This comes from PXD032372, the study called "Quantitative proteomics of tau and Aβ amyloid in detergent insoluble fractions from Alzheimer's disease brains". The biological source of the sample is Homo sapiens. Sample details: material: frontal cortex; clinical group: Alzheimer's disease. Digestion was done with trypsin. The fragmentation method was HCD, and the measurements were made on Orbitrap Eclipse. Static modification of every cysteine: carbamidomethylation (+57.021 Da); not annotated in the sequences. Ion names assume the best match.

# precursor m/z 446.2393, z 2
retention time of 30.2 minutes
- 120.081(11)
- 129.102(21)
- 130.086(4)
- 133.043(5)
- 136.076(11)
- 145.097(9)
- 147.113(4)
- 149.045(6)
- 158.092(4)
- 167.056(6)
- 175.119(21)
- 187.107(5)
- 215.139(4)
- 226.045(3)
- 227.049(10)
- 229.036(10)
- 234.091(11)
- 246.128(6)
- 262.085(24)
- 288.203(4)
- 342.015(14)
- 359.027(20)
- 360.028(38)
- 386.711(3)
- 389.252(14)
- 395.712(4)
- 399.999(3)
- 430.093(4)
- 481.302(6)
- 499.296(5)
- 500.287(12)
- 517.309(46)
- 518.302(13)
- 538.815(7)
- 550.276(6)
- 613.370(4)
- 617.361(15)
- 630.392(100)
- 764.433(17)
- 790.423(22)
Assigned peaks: 158.092: y1-NH3 | 175.119: y1 | 215.139: int TL | 234.091: a2 | 262.085: b2 | 288.203: y2 | 389.252: y3 | 499.296: y4-H2O | 500.287: y4-NH3 | 517.309: y4 | 613.370: y5-NH3 | 630.392: y5
Best hit: M[+15.9949]NLQTLR
Match probability: 99%
PTMs: oxidation on M1
Theoretical neutral mass: 890.4644 Da
Error: -0.4 ppm
Share of listed intensity explained: 47%
Cleavages seen: 5 of 6
Measured neutral mass: 890.464 Da
Residues the ladder does not order: M1-N2